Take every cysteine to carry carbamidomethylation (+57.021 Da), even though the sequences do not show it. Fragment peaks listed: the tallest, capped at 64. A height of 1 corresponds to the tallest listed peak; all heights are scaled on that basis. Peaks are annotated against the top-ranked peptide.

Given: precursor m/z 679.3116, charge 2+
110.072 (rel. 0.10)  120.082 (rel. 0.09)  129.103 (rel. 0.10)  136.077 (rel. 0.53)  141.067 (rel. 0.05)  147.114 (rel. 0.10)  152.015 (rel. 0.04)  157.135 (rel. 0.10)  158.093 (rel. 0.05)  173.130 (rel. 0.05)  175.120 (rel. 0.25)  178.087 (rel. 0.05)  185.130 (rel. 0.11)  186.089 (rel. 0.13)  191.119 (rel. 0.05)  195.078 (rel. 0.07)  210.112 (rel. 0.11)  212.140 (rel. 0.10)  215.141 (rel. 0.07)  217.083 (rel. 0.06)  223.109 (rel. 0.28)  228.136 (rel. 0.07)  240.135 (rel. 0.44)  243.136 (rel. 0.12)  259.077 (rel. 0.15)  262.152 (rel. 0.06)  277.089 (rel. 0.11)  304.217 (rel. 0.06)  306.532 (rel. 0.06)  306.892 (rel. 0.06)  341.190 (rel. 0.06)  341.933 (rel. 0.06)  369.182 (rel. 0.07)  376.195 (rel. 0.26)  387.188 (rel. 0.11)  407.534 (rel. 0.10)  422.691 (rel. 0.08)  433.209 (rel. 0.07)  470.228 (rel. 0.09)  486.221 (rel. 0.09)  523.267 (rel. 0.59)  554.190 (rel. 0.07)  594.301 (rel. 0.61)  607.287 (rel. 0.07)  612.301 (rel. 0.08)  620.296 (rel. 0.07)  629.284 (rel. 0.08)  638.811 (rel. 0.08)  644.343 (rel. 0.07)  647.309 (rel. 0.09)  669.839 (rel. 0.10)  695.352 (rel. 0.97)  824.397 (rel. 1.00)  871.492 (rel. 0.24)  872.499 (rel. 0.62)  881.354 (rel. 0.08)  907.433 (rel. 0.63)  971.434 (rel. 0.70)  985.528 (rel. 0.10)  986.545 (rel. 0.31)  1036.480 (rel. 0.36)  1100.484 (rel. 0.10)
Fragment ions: 120.082 is F immonium, 158.093 is y1-NH3, 175.120 is y1, 215.141 is internal LE-CO, 240.135 is b3-H2O, 243.136 is internal LE, 259.077 is internal EM[Oxidation]-H2O, 262.152 is y2, 277.089 is internal EM[Oxidation], 369.182 is b4-H2O, 376.195 is y3, 387.188 is b4, 470.228 is b5-CH4SO, 486.221 is y8 2+, 523.267 is y4, 594.301 is y5, 607.287 is y10 2+, 647.309 is precursor-CH4SO 2+, 695.352 is y6, 824.397 is y7, 907.433 is y8-CH4SO, 971.434 is y8, 1036.480 is y9-CH4SO, 1100.484 is y9
Candidates, best first:
  GSLEM[Oxidation]ETAFNSR (prob. 99%)
Modifications: oxidation on M5; Calculated monoisotopic mass: 1356.5980 Da; Precursor mass error: +7.9 ppm; Share of listed intensity explained: 61%; Backbone bonds with an ion: 10 of 11; Protein: Synaptotagmin-16 (SYT16, Q17RD7); Location: 303-314; Protein's organism: Homo sapiens; Observed mass: 1356.609 Da; Stretches of unproven order: G1-S2

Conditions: The sample material stems from Homo sapiens. Fragmentation mode: HCD.